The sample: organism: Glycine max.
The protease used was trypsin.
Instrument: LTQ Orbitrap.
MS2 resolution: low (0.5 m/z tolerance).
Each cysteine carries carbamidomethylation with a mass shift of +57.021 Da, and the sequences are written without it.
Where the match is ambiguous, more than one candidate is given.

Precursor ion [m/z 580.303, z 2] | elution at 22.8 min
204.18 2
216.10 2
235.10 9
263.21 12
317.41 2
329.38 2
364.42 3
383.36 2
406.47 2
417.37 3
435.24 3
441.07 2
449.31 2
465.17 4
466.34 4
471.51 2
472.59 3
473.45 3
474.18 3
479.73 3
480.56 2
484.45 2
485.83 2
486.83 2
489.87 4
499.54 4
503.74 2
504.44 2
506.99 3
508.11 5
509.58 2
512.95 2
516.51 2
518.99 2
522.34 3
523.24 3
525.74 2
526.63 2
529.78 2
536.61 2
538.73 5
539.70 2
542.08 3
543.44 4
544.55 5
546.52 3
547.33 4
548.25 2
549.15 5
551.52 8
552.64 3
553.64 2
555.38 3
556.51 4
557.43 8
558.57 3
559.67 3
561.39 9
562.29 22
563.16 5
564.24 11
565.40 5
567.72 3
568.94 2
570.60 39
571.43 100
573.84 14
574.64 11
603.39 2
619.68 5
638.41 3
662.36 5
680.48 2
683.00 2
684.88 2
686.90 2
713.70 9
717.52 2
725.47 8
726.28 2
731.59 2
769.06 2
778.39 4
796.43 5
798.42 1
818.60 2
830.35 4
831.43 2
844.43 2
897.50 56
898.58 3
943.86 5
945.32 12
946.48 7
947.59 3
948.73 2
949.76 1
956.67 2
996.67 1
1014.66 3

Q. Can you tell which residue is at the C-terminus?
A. Lysine, symbol K.

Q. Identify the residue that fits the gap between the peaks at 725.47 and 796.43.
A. The observed gap, 70.96, agrees with the residue mass of alanine (A), 71.04.

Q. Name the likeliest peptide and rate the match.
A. YVTASSAYLGK
Chance of being right: 0.99

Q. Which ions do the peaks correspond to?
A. precursor-H2O++ = 571.43 | y9+ = 897.50 | b2+ = 263.21 | a2+ = 235.10 | y7+ = 725.47 | y8+ = 796.43 | b7-H2O+ = 662.36 | y6+ = 638.41 | y9+ isotope = 898.58 | b4-H2O+ = 417.37 | b4+ = 435.24 | b5+ = 522.34 | b9+ = 956.67 | y7+ isotope = 726.28